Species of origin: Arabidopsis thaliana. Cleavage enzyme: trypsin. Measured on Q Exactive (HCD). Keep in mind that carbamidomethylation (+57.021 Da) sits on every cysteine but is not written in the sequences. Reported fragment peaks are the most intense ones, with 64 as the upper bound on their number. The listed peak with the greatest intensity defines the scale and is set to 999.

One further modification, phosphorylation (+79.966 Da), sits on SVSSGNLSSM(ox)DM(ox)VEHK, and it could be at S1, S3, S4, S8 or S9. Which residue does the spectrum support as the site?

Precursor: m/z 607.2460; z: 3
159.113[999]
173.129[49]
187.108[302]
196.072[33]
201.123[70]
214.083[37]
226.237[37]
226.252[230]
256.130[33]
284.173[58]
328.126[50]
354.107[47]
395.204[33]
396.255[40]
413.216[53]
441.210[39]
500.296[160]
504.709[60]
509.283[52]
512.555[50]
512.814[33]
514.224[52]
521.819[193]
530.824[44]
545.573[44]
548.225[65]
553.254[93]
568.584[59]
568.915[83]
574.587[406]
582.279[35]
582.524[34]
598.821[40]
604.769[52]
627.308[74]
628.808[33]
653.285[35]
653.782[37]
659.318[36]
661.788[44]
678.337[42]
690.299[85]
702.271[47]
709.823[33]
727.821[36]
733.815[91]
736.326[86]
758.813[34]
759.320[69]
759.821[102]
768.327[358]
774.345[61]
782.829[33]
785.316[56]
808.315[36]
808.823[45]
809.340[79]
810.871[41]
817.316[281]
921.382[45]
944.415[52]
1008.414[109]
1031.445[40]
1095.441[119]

Looking at b3 at 354.107 and y13²⁺ at 733.815, the match is with S3, not with S4. Fits S3, not S1: b2 at 187.108 and y14²⁺ at 817.316. y12²⁺ at 690.299, y13²⁺ at 733.815 and y9 at 1095.441 can be explained by S3 but not by S8. Site: S3. Peptide: SVS(ph)SGNLSSM(ox)DM(ox)VEHK.

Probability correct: 0.98
Annotation:
284.173 y2
413.216 y3
659.318 y5
774.345 y6
921.382 y7
1008.414 y8
504.709 y8²⁺
1095.441 y9
548.225 y9²⁺
604.769 y10²⁺
661.788 y11²⁺
690.299 y12²⁺
733.815 y13²⁺
817.316 y14²⁺
187.108 b2
354.107 b3
395.204 y3-H2O
944.415 y8-CH4SO
1031.445 y9-CH4SO
768.327 y14-H3PO4²⁺
785.316 y14-CH4SO²⁺
808.315 y14-H2O²⁺
256.130 b3-H3PO4
514.224 b6-H3PO4
627.308 b7-H3PO4
159.113 a2
574.587 precursor-H3PO4³⁺
173.129 internal-LS-CO
201.123 internal-LS
808.823 y14-H2O²⁺ iso1